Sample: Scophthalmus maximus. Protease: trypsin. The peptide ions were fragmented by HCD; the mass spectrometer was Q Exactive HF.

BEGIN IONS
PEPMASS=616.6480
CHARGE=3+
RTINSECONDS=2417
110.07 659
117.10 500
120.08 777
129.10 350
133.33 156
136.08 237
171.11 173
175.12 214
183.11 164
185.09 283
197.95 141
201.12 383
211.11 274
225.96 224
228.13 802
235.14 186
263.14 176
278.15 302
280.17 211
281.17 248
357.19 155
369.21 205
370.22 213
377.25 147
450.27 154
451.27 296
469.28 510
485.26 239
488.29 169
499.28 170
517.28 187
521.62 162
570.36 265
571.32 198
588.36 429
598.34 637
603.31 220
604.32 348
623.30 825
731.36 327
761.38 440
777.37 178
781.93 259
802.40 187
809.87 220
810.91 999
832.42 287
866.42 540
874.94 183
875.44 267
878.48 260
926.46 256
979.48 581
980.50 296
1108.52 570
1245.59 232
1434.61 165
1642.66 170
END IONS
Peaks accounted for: y(1) = 175.12, y(4) = 488.29, y(5) = 603.31, y(6) = 731.36, y(7) = 832.42, y(8) = 979.48, y(9) = 1108.52, y(10) = 1245.59, y(10)++ = 623.30, y(12)++ = 761.38, y(13)++ = 810.91, y(14)++ = 874.94, b(2) = 228.13, y(6)-H2O++ = 357.19, y(13)-NH3++ = 802.40, y(14)-NH3++ = 866.42, b(2)-NH3 = 211.11, internal VY-CO = 235.14, internal VY = 263.14, imm H = 110.07, imm F = 120.08, imm Y = 136.08, y(14)++ isotope = 875.44
Peptide: VQVYLHEFTQDELAR
How sure: almost certain
Mods: none | Molecular formula: C83H126N22O26 | Monoisotopic mass: 1846.9214 Da | Backbone bonds with an ion: 11 of 14 | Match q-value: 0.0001 | Order taken from the database: Y4-L5, E12-A14